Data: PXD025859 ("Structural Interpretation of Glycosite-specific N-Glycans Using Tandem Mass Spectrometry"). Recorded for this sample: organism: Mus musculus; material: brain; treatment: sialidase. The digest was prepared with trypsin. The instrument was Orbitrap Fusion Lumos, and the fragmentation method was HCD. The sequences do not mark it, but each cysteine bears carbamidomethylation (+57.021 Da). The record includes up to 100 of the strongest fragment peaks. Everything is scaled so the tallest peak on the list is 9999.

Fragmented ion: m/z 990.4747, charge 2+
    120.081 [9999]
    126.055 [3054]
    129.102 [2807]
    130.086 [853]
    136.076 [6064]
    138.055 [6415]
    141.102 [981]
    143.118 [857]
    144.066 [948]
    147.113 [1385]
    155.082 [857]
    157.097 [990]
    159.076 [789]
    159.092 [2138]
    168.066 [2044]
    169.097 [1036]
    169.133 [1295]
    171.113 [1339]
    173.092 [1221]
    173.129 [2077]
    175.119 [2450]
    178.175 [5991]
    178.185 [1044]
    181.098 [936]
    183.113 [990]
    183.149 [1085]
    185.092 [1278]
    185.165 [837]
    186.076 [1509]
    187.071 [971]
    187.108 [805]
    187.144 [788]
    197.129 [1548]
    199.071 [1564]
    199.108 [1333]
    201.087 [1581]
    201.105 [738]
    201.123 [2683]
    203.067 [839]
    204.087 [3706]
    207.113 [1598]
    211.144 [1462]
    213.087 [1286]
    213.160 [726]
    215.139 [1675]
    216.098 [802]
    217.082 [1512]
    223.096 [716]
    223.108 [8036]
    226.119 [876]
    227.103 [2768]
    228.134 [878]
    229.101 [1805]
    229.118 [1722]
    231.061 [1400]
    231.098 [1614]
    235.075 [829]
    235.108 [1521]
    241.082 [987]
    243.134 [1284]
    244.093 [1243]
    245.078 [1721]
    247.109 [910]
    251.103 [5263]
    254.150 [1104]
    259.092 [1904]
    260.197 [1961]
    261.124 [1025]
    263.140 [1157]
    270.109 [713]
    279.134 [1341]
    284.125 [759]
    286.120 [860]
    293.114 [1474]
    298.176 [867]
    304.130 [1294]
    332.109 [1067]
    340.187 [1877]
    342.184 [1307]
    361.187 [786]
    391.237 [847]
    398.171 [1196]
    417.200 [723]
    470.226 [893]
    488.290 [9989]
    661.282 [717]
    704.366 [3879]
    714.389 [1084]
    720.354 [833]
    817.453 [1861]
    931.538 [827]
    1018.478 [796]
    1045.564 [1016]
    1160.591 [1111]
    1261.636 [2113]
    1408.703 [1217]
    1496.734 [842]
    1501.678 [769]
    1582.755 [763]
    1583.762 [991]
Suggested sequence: SYFSSFTDDIISQ(+0.98)PMLK - 98%
Elemental formula: C90H134N18O30S
Monoisotopic mass: 1978.9234 Da
Matched intensity: 37%
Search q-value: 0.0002
Measured neutral mass: 1978.935 Da
Peak assignments: imm. F = 120.081, y1-H2O = 129.102, y1-NH3 = 130.086, imm. Y = 136.076, y1 = 147.113, a2 = 223.108, b2 = 251.103, y2 = 260.197, internal TDD = 332.109, internal PML = 342.184, y3 = 391.237, b3 = 398.171, y4 = 488.290, y6 = 704.366, y7 = 817.453, y9 = 1045.564, y10 = 1160.591, y11 = 1261.636, y12 = 1408.703, y14 = 1582.755, y14 13C = 1583.762